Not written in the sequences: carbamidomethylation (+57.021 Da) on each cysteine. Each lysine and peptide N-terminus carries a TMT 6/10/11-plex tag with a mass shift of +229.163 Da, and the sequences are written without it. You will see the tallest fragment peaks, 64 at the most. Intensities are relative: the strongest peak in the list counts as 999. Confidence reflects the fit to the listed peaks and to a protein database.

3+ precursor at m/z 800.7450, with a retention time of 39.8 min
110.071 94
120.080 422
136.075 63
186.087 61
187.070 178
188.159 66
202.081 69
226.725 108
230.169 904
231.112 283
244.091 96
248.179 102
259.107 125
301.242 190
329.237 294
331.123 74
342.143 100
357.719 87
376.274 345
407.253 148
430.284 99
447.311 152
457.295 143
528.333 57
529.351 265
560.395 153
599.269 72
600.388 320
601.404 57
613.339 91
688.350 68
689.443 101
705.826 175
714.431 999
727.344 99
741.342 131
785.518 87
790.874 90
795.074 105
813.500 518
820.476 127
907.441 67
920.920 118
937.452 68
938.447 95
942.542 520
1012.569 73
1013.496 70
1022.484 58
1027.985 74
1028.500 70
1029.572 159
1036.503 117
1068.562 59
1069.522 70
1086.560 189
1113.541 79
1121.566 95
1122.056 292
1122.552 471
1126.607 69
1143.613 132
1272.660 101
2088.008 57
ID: no peptide assigned
Observed mass: 2399.213 Da

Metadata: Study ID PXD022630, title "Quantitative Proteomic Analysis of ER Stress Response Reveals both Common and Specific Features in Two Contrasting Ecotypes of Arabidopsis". Species sampled: Arabidopsis thaliana. Experimental condition: material: whole seedlings. The proteins underwent trypsin digestion. Instrument: Q Exactive; fragmentation: HCD.